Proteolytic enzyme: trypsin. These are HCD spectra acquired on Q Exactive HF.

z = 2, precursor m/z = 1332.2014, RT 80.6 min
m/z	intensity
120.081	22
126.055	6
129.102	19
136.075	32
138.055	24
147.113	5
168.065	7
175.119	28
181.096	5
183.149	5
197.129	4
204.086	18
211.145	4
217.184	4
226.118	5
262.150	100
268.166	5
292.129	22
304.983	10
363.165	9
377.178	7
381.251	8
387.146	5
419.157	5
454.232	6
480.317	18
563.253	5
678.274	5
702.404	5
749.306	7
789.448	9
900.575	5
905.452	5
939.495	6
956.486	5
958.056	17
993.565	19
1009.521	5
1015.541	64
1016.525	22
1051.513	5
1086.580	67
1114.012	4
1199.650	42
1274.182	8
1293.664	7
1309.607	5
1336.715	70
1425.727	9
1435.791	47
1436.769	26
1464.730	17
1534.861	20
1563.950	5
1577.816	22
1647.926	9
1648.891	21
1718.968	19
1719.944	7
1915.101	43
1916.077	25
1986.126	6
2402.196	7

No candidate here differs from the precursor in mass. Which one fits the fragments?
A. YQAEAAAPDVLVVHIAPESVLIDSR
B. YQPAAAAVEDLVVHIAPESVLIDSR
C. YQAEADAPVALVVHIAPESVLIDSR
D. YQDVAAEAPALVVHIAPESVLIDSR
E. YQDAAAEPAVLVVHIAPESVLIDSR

YQAEADAPVALVVHIAPESVLIDSR, option C.

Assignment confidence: 99%
Annotated peaks: 136.075: imm. Y | 175.119: y1 | 197.129: int(PV) | 262.150: y2 | 268.166: int(APV) | 292.129: b2 | 363.165: b3 | 377.178: y3 | 381.251: int(PVAL) | 480.317: int(PVALV) | 563.253: b5 | 678.274: b6 | 702.404: y6 | 749.306: b7 | 789.448: y7 | 958.056: y18(2+) | 993.565: y19(2+) | 1015.541: y9 | 1086.580: y10 | 1199.650: y11 | 1336.715: y12 | 1435.791: y13 | 1464.730: b14 | 1534.861: y14 | 1577.816: b15 | 1647.926: y15 | 1648.891: b16 | 1718.968: y16 | 1915.101: y18 | 1986.126: y19